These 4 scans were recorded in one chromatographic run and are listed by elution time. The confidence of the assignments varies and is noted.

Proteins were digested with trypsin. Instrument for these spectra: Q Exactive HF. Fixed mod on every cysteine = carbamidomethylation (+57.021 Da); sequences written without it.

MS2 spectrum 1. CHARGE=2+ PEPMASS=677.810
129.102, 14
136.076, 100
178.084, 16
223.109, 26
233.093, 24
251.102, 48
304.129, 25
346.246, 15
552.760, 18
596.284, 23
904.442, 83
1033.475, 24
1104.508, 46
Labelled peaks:
y3: 346.246
y8: 904.442
y9: 1033.475
y10: 1104.508
y10(2+): 552.760
y11(2+): 596.284
b2: 251.102
y1-H2O: 129.102
b2-H2O: 233.093
b3-H2O: 304.129
a2: 223.109
Imm-Y: 136.076
Putative peptide: YSAEGENED(+14.02)AKK (20%); YSAEGE(+14.02)NEDAKK (10%); YSAEGENE(+14.02)DAKK (10%); none of these (60%)
Localization is not certain.

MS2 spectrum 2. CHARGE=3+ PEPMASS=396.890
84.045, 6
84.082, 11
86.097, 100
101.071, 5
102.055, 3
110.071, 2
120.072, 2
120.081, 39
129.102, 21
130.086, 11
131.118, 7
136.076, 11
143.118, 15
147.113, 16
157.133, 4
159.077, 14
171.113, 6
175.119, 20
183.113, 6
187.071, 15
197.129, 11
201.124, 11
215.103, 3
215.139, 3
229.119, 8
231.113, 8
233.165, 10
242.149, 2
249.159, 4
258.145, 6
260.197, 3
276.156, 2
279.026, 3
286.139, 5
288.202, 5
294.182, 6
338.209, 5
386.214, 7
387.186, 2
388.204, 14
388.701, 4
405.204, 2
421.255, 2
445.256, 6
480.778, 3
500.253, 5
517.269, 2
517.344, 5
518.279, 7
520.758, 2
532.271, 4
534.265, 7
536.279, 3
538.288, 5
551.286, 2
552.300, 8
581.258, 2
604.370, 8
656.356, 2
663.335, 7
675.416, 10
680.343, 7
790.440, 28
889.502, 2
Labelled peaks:
y1: 175.119
y4: 517.344
y5: 604.370
y6: 675.416
y6(2+): 338.209
y7: 790.440
y8: 889.502
y8(2+): 445.256
y9(2+): 480.778
y10(2+): 538.288
b2: 229.119
y5-NH3(2+): 294.182
a2: 201.124
internal DAV: 286.139
Imm-L/I: 86.097
Putative peptide: IDAVDASTVK(+14.02)R (85%); none of these (15%)
Matched intensity: 39%
Residues the ladder does not order: T8-K10

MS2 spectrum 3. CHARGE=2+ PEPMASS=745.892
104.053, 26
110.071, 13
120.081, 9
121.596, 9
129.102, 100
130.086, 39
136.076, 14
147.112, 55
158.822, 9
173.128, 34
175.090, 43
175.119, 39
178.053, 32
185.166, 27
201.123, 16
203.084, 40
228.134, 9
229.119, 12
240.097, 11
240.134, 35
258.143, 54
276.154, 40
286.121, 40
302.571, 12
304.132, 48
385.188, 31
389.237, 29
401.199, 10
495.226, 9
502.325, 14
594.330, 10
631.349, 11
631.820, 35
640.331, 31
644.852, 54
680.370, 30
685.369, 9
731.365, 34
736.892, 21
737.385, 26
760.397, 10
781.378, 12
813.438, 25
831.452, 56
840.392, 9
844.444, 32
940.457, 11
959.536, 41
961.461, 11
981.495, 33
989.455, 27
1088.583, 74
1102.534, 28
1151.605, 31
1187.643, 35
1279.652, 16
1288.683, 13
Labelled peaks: no ion series assigned
Putative peptide: unassigned

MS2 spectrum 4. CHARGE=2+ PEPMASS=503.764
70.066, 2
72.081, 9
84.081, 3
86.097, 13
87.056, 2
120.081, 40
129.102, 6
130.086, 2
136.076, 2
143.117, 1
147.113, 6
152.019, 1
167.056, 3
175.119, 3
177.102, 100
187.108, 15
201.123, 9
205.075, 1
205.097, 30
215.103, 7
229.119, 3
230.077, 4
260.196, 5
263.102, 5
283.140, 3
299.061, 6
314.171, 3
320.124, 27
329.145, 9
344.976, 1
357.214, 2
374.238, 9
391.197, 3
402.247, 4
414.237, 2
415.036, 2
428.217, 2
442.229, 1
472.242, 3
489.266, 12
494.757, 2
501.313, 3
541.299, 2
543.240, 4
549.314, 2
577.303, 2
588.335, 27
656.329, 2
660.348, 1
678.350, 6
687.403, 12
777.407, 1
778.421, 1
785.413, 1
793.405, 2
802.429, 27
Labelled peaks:
y1: 147.113
y2: 260.196
y3: 374.238
y4: 489.266
y5: 588.335
y6: 687.403
y7: 802.429
b2: 205.097
b3: 320.124
y1-H2O: 129.102
y1-NH3: 130.086
y3-NH3: 357.214
y4-NH3: 472.242
a2: 177.102
p-H2O(2+): 494.757
internal N(+0.98)V-CO: 187.108
internal N(+0.98)V: 215.103
internal DN: 230.077
internal FN(+0.98): 263.102
internal N(+0.98)VV: 314.171
internal VDN: 329.145
internal VDNI: 442.229
Imm-V: 72.081
Imm-K-NH3: 84.081
Imm-L/I: 86.097
Imm-N: 87.056
Imm-F: 120.081
Putative peptide: GFN(+0.98)VVDNIK (99%)
Matched intensity: 83%
Residues the ladder does not order: G1-F2